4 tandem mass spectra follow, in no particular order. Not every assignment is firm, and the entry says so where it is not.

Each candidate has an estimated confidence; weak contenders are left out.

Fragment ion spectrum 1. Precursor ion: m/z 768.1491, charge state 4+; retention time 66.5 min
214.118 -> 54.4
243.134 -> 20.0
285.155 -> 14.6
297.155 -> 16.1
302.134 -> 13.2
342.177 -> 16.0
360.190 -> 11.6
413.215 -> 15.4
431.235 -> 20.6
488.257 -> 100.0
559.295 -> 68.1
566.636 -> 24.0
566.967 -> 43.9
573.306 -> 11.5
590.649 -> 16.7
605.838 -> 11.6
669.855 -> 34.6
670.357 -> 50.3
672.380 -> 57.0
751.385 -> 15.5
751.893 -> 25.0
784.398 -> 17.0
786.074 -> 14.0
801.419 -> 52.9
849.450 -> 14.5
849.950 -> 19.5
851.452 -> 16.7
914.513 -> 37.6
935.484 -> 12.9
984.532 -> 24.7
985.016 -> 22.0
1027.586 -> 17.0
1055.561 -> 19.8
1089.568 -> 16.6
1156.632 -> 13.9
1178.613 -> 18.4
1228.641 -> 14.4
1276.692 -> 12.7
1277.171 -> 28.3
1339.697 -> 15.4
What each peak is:
935.48: y(9)
849.45: y(15)^2
566.64: y(15)^3
751.89: b(15)^2
566.97: y(15)^3+i
849.95: y(15)^2+i
Putative IDs:
1) ILGSGIYSSSVLHGMVFKKETEGDVTSVK selected as M+1 [50%]

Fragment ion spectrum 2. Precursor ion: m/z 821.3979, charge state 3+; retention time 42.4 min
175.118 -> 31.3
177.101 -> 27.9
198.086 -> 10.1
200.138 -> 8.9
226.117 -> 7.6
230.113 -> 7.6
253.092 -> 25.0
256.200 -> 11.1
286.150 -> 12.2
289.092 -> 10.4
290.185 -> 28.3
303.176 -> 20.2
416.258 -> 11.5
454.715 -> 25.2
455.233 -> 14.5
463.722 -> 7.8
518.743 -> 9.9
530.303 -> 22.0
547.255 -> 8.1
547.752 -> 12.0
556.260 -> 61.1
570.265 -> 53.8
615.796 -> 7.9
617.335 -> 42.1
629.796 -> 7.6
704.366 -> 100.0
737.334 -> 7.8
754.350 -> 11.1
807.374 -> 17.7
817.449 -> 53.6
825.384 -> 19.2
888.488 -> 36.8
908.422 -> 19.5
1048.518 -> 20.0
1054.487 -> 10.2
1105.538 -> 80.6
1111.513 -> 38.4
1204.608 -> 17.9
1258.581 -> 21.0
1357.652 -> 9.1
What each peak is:
175.12: y(1) +R
303.18: y(2) +Q
416.26: y(3) +I
530.30: y(4) +N
617.34: y(5) +S
704.37: y(6) +S
817.45: y(7) +L
888.49: y(8) +A
1048.52: y(9) +C[+57.0215]
1105.54: y(10) +G
1204.61: y(11) +V
570.27: b(4)
754.35: b(6) +PS
825.38: b(7) +A
463.72: b(8)^2 +T
1054.49: b(9) +Q
1111.51: b(10) +G
556.26: b(10)^2
1258.58: b(11) +F
629.80: b(11)^2
1357.65: b(12) +V
286.15: y(2)-17
807.37: b(7)-18
908.42: b(8)-18
454.72: b(8)-18^2
518.74: b(9)-18^2
547.26: b(10)-18^2
547.75: b(10)-17^2
177.10: a(1)
290.19: a(2)
230.11: internal TQ
253.09: internal HD
Putative IDs:
1) [+57.0215]-FLHDPSATQGFVGC[+57.0215]ALSSNIQR [60%]
2) FLH[+57.0215]DPSATQGFVGC[+57.0215]ALSSNIQR [10%]
The fragments leave the site open.

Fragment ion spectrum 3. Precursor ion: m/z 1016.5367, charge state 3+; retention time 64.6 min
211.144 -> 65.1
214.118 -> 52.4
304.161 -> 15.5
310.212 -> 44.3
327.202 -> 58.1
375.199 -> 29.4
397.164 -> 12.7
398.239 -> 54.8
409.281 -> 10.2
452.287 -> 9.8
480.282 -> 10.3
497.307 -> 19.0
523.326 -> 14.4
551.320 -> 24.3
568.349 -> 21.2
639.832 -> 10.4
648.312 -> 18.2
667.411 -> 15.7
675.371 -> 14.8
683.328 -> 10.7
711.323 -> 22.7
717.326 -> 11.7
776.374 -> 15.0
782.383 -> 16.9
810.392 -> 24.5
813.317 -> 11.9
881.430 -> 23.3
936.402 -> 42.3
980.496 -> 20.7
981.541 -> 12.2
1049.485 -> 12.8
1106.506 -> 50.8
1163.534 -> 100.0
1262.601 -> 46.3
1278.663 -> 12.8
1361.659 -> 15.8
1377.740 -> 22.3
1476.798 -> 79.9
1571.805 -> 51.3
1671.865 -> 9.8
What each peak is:
304.16: y(2) +ER
375.20: y(3) +A
648.31: y(5) +C[+57.0215]L
776.37: y(6) +Q
936.40: y(7) +C[+57.0215]
1049.49: y(8) +I
1106.51: y(9) +G
1163.53: y(10) +G
1262.60: y(11) +V
1361.66: y(12) +V
1571.81: y(14) +PL
214.12: b(2) +[+57.0215]-GV
327.20: b(3) +L
398.24: b(4) +A
497.31: b(5) +V
568.35: b(6) +A
667.41: b(7) +V
1278.66: b(12)
639.83: b(12)^2
1377.74: b(13) +V
1476.80: b(14) +V
211.14: internal PL
310.21: internal VPL
397.16: internal VC[+57.0215]H
409.28: internal VVPL
523.33: internal PLVVGG
Putative IDs:
1) [+57.0215]-GVLAVAVSQVC[+57.0215]HVVPLVVGGIC[+57.0215]QC[+57.0215]LAER [70%]

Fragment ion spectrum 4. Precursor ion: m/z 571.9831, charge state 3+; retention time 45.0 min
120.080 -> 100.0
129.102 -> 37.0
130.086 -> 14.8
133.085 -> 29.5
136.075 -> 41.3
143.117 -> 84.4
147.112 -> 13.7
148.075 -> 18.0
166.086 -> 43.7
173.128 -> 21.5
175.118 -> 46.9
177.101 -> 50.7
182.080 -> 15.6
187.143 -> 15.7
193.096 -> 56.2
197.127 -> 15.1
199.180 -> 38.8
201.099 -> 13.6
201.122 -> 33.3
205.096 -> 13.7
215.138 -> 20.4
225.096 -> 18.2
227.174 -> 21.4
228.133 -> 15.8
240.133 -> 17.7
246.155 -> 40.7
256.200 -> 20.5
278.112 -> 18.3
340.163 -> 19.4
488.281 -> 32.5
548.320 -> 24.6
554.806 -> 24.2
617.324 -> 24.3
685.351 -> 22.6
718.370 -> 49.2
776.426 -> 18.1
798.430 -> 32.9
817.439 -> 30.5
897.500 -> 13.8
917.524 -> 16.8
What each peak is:
175.12: y(1) +R
246.16: y(2) +A
488.28: y(4) +LE
617.32: y(5) +E
718.37: y(6) +T
817.44: y(7) +V
685.35: b(5)
798.43: b(6) +L
897.50: b(7) +V
240.13: b(2)-17
120.08: b(2)-18^2
Putative IDs:
1) KQE[+57.0215]LELVVTELEAR [35%]
2) KQELE[+57.0215]LVVTELEAR [35%]
The fragments leave the site open.

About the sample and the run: Cleaved with trypsin. MS2 fragmentation method: HCD.